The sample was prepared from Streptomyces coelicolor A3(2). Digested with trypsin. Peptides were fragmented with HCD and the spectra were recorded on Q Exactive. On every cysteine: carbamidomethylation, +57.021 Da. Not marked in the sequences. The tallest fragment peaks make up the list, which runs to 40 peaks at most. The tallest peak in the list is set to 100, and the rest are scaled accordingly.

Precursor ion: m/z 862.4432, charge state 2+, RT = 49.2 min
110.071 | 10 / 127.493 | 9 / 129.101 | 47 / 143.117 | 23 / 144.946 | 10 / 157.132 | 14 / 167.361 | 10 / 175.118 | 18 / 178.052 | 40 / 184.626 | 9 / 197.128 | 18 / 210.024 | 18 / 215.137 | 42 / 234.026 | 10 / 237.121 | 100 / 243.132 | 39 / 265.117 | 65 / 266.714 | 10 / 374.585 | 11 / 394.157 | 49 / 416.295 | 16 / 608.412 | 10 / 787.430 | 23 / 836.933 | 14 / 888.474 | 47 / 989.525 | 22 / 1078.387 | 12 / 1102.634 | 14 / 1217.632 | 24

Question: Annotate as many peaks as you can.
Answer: 237.121 a2, 265.117 b2, 394.157 b3, 888.474 y8, 215.137 int(LT), 243.132 int(EI), 1217.632 y11, 787.430 y7, 989.525 y9, 175.118 y1, 197.128 int(LT-H2O), 416.295 y3, 1102.634 y10

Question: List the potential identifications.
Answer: TYEIDLTTANADKLR - 99%